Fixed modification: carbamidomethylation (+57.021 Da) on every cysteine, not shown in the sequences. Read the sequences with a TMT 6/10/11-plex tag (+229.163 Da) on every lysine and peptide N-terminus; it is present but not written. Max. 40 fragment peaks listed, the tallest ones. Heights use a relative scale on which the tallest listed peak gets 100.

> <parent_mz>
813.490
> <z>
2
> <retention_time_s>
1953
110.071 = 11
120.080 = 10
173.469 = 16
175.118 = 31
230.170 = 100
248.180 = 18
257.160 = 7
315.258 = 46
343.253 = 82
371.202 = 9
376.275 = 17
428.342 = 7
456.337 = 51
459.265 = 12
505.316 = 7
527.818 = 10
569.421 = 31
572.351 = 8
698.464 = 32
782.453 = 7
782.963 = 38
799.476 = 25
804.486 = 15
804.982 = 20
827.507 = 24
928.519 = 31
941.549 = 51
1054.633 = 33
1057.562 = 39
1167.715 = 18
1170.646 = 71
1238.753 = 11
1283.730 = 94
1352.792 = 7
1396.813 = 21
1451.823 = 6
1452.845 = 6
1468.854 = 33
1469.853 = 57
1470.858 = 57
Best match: IILEENLLANVR, 99%
Modified residues: only the fixed ones
Intensity explained: 74%
Organism: Chaetomium thermophilum
Measured neutral mass: 1624.965 Da
Annotation:
175.12 y1
459.27 y4
572.35 y5
799.48 y7
928.52 y8
1057.56 y9
1170.65 y10
1283.73 y11
343.25 b1
456.34 b2
569.42 b3
698.46 b4
827.51 b5
941.55 b6
1054.63 b7
1167.72 b8
1238.75 b9
1352.79 b10
257.16 y2-NH3
371.20 y3-NH3
782.45 y7-NH3
315.26 a1
428.34 a2
804.49 precursor-H2O^2
804.98 precursor-NH3^2
230.17 cleaved tag

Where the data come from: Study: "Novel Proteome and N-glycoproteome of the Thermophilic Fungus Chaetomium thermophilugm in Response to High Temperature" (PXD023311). Derived from Thermochaetoides thermophila. Experimental condition: strain: CGMCC 3.17990; material: mycelium; medium: CCM medium; time: 3 days growth; temperature: 30, 50 and 55 °C mixed in one TMT set; fraction: 9. The enzyme used for digestion was trypsin. Setup: Q Exactive Plus, HCD.